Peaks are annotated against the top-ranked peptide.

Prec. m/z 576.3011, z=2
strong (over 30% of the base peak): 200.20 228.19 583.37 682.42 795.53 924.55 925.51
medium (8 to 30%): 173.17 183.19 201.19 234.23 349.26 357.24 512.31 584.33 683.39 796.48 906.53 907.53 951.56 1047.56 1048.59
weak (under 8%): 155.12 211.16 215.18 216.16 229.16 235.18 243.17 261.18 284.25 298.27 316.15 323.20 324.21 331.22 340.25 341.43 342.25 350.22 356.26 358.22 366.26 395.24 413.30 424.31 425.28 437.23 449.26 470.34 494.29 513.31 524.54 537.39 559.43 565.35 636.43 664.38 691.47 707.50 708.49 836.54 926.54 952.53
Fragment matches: 200.20 = a2, 211.16 = b2-NH3, 228.19 = b2, 234.23 = y2, 331.22 = y3-H2O, 340.25 = b3-NH3, 349.26 = y3, 350.22 = y3 13C, 357.24 = b3, 358.22 = b3 13C, 470.34 = b4, 494.29 = y4-H2O, 512.31 = y4, 513.31 = y4 13C, 565.35 = y5-H2O, 583.37 = y5, 584.33 = y5 13C, 664.38 = y6-H2O, 682.42 = y6, 683.39 = y6 13C, 795.53 = y7, 796.48 = y7 13C, 906.53 = y8-H2O, 924.55 = y8, 925.51 = y8 13C
Ranking:
#1 NIELVAYDSK - 99%
Mods: none | Molecular formula: C51H82N12O18 | Explained intensity: 75% | Precursor neutral mass: 1150.588 Da

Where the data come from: Sample conditions: organism: enrichment culture (Acetobacterium wieringae and Comamonas sp.); material: cells; medium: H2/bicarbonate minimal medium; treatment: isoprene; time: 10 days. Peptides were generated by digestion with trypsin. Acquisition details: instrument Orbitrap Fusion Lumos, fragmentation HCD. Fragment m/z values are accurate only to about 0.5.